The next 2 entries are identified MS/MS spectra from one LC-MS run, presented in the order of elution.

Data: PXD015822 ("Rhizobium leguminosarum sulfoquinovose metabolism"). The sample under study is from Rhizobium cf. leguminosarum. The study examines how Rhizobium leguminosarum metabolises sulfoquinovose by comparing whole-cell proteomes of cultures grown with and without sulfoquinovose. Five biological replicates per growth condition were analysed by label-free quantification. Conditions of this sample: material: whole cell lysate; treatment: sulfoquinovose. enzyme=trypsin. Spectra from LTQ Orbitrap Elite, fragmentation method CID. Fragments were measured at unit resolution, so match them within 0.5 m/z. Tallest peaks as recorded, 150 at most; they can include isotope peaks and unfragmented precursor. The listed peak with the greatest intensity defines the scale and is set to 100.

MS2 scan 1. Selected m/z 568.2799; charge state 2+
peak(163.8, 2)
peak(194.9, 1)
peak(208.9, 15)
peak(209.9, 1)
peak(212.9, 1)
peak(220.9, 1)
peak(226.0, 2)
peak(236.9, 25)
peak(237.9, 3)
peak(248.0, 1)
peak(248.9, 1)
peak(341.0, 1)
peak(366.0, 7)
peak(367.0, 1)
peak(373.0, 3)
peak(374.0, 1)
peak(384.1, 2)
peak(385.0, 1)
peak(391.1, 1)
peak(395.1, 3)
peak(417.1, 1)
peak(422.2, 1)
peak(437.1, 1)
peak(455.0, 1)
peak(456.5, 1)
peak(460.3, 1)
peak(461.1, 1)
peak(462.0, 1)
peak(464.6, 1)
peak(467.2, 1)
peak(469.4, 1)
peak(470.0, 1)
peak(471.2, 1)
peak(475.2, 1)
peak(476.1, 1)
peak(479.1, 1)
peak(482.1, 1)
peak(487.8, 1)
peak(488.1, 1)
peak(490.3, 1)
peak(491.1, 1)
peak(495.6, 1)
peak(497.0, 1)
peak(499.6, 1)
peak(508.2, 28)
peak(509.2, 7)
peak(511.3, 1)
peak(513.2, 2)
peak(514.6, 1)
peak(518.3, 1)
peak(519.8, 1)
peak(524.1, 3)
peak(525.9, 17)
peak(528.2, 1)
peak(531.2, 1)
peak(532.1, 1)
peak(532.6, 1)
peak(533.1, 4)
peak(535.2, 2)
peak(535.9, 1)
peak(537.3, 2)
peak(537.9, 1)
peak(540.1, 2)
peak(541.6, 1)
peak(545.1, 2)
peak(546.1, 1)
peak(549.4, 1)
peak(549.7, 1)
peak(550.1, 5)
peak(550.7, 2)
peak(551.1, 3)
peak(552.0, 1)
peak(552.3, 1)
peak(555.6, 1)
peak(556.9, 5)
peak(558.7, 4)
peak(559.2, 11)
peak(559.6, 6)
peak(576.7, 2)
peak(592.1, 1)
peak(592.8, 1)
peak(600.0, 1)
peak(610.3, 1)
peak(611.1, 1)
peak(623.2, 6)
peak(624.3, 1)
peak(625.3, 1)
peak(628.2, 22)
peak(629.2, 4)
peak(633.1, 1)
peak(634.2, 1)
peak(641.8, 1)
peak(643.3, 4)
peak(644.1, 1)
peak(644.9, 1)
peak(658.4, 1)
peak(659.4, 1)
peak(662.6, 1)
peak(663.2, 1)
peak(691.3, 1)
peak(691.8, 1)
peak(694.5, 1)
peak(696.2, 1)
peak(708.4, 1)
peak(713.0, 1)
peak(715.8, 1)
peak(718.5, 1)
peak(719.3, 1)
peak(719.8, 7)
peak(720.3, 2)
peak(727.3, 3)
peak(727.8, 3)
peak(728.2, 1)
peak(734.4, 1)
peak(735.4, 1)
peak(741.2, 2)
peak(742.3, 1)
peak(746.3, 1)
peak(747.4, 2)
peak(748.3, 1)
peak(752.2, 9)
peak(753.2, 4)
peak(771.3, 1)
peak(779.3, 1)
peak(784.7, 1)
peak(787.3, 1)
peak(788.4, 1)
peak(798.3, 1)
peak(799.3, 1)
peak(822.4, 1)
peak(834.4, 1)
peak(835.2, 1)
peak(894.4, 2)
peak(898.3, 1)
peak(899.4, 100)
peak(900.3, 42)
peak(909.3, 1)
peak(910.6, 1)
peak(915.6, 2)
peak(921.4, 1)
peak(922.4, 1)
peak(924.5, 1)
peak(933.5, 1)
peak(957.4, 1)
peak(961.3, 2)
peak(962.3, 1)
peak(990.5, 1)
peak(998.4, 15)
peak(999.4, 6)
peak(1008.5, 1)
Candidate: HVFEDLGYR
Posterior probability: 0.99
Could also be: none close
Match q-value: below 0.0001
Peak annotations:
y7 899.4
y7 13C 900.3
y4 508.2
b2 236.9
b5 628.2
y8 998.4
precursor-H2O^2+ 559.2
y6 752.2
y4 13C 509.2
b3-H2O 366.0
y5 623.2
y8 13C 999.4
b5 13C 629.2
y6 13C 753.2
y3 395.1
b3 384.1
b4 513.2
y5 13C 624.3
b3-H2O 13C 367.0

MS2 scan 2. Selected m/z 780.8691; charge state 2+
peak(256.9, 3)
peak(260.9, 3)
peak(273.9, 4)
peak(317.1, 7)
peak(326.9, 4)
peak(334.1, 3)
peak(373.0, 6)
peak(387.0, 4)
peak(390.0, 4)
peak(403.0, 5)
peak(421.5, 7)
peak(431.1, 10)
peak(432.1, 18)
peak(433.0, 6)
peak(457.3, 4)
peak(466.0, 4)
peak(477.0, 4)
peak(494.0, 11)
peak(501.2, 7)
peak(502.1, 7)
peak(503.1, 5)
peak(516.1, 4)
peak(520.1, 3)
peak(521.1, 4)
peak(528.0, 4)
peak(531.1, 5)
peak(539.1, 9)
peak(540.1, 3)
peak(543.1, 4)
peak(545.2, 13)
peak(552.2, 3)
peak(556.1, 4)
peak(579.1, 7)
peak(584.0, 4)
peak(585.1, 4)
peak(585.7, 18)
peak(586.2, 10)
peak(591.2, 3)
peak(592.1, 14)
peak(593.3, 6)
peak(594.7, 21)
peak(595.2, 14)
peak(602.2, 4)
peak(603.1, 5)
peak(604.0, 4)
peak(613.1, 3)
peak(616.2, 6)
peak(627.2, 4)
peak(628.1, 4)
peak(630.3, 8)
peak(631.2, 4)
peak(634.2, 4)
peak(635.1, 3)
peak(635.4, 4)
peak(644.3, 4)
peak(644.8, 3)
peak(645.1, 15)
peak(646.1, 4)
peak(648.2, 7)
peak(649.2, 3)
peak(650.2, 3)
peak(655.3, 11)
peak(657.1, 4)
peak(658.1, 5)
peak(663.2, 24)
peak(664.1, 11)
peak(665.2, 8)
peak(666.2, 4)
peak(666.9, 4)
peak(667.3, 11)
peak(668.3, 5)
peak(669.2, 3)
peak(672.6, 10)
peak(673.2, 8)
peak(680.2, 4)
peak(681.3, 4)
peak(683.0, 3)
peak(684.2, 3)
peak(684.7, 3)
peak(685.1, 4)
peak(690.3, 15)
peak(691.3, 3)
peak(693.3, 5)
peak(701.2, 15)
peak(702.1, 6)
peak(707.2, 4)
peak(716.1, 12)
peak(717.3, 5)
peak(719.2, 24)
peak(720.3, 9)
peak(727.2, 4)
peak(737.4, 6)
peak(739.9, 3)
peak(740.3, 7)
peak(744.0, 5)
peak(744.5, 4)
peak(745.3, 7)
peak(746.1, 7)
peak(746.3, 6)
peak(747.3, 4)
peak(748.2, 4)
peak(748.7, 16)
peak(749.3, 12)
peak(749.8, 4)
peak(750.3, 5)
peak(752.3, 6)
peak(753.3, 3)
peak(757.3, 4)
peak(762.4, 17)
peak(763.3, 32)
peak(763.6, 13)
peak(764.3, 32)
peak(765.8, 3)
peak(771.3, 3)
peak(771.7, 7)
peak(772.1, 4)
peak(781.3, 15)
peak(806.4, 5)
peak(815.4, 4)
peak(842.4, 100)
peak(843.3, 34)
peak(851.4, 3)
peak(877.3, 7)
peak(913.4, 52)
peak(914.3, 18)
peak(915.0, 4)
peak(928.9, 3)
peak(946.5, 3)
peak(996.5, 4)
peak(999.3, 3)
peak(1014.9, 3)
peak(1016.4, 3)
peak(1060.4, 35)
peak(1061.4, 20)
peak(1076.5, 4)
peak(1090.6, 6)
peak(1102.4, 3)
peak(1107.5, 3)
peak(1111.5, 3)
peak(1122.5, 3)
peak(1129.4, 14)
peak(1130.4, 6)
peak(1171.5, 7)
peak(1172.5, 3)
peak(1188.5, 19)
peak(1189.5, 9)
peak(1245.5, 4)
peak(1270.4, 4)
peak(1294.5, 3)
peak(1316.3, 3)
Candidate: TDGVQM[Oxidation]APEAIDAAR
Posterior probability: 0.99
Could also be: none close
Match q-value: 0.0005
Peak annotations:
y8 842.4
y9 913.4
y10 1060.4
y8 13C 843.3
b7 719.2
y11^2+ 594.7
y10 13C 1061.4
y11 1188.5
y9 13C 914.3
y4 432.1
y11-H2O^2+ 585.7
b7-H2O 701.2
b11 1129.4
y5 545.2
b7 13C 720.3
y11 13C 1189.5
b6 648.2
y3 317.1
b5 501.2
y7 745.3
y4 13C 433.0
b11 13C 1130.4
y6 616.2
b3 273.9
b10 1016.4
b6 13C 649.2
b10-NH3 999.3